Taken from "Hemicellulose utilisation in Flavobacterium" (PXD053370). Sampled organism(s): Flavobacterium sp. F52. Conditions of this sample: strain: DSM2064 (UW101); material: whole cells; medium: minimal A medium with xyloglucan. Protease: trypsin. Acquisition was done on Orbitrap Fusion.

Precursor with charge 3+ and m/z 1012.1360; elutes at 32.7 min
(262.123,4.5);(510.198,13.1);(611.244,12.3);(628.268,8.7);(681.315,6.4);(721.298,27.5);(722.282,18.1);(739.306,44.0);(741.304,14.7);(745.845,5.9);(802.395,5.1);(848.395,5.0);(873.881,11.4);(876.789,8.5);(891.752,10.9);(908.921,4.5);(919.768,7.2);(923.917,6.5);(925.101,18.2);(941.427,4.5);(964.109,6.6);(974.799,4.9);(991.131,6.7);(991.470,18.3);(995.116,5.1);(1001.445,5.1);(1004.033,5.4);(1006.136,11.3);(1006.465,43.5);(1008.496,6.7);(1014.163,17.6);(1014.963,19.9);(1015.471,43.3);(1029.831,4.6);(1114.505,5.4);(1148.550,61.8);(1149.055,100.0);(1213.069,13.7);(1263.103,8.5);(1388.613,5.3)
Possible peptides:
#1 NFTM[Oxidation]TQPGLPDTNIQDHSGYLQFEHK (0.60)
Measured neutral mass: 3033.386 Da
Identified fragments: {"1149.055": "y20²⁺ M+1", "1148.550": "y20²⁺", "739.306": "b6", "1006.465": "b9", "1015.471": "y17²⁺ M+1", "721.298": "b6-H2O", "1014.963": "y17²⁺", "925.101": "y24³⁺", "722.282": "b6-NH3", "510.198": "b4", "611.244": "b5", "1006.136": "precursor-H2O³⁺", "1263.103": "y22²⁺", "262.123": "b2", "908.921": "y15²⁺"}